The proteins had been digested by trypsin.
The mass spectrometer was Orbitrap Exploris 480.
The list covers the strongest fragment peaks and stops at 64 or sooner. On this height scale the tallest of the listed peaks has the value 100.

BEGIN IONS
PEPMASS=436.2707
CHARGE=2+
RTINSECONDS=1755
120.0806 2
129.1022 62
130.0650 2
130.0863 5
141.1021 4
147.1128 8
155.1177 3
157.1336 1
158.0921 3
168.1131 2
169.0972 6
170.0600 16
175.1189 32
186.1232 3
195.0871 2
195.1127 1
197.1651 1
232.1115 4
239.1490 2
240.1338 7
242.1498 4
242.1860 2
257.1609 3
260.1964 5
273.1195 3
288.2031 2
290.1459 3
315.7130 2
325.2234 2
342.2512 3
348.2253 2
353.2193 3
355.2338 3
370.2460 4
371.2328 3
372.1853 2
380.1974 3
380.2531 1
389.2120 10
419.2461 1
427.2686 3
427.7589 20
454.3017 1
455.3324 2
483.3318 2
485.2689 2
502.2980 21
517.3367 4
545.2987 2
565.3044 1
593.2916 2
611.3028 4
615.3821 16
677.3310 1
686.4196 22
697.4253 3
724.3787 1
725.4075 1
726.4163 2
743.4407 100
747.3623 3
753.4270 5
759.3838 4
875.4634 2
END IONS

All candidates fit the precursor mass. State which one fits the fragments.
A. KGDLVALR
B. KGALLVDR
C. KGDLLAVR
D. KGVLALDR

B, KGALLVDR.

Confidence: near certain
Peak labels:
y1-17: 158.0921
b2-18: 168.1131
b2-17: 169.0972
y1: 175.1189
b2: 186.1232
b3-18: 239.1490
b3-17: 240.1338
internal-GAL: 242.1498
b3: 257.1609
y2-17: 273.1195
y2: 290.1459
a4: 342.2512
b4-17: 353.2193
internal-GALL: 355.2338
b4: 370.2460
y3-17: 372.1853
y3: 389.2120
precursor-18^2: 427.2686
precursor-17^2: 427.7589
a5: 455.3324
b5: 483.3318
y4-17: 485.2689
y4: 502.2980
y5: 615.3821
y6: 686.4196
b7: 697.4253
y7-17: 726.4163
y7: 743.4407